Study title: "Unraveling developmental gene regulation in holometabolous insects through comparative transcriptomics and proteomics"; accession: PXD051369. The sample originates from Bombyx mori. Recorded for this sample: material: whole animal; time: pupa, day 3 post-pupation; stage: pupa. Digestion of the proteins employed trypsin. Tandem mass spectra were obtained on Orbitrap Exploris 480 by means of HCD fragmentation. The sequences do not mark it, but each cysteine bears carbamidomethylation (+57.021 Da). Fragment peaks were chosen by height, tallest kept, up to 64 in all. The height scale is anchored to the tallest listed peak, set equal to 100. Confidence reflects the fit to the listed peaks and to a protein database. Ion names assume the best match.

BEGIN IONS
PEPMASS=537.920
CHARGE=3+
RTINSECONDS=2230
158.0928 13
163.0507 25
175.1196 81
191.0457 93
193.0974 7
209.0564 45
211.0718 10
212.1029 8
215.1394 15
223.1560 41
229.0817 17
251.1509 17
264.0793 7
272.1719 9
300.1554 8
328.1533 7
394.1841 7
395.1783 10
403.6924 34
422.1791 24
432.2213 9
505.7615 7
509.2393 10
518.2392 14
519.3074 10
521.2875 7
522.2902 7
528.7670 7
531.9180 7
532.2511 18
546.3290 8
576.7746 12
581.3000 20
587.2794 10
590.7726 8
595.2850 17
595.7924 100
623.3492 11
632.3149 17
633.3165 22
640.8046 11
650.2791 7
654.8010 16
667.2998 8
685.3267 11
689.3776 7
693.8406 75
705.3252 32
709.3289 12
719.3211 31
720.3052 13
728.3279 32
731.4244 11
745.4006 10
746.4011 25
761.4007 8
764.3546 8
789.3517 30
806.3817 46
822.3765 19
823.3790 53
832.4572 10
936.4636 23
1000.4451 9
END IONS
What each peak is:
- 158.0928: y1-NH3
- 175.1196: y1
- 191.0457: b2-H2O
- 209.0564: b2
- 212.1029: PN internal
- 394.1841: a4
- 395.1783: b7-NH3++
- 403.6924: b7++
- 422.1791: b4
- 432.2213: y3
- 509.2393: b9++
- 531.9180: parent-H2O+++
- 532.2511: parent-NH3+++
- 587.2794: y9-NH3++
- 590.7726: b10++
- 595.2850: y4
- 595.7924: y9++
- 650.2791: b6
- 654.8010: b11++
- 693.8406: y11-NH3++
- 709.3289: y5
- 719.3211: b12++
- 789.3517: b7-NH3
- 806.3817: b7
- 1000.4451: b9-NH3
Assignment: EGGRPMRPNYQER plus a sodium ion in place of a proton (+21.982 Da), site not determined
How sure: probable, 90%